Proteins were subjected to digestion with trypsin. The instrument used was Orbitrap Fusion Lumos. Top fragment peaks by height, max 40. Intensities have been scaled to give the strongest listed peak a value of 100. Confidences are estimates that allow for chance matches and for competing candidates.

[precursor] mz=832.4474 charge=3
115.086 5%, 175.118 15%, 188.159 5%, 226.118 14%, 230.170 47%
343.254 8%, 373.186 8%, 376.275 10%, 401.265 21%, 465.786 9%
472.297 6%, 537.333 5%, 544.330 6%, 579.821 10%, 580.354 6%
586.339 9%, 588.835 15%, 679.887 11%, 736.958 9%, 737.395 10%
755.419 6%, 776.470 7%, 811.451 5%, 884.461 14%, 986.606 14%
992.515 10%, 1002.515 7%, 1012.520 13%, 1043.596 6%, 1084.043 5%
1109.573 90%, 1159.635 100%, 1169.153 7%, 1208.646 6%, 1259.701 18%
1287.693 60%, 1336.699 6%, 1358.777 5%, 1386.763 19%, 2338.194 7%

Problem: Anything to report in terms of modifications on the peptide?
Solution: Yes, this peptide has a TMT 6/10/11-plex tag on the N-terminus and a TMT 6/10/11-plex tag on K2.

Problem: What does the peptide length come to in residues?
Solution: Number of residues: 17.

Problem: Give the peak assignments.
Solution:
  175.12 y(1)
  737.40 y(6)
  884.46 y(7)
  1012.52 y(8)
  1109.57 y(9)
  1208.65 y(10)
  1336.70 y(11)
  1084.04 y(16)^2+
  401.27 b(3)^2+
  465.79 b(4)^2+
  1159.64 b(6)
  1287.69 b(7)
  1386.76 b(8)
  1259.70 a(7)
  226.12 PQ internal
  373.19 PQF internal
  230.17 cleaved tag

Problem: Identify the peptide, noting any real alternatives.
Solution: [TMT6plex]-VK[TMT6plex]DENDQVPQFSQAIYR
Conf.: 99%
Not ruled out: -

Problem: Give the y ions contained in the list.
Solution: y1, y6, y7, y8, y9, y10, y11 and y16.

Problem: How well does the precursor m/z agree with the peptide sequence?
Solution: The calculated m/z equals 832.4480; accordingly, the error equals -0.7 ppm.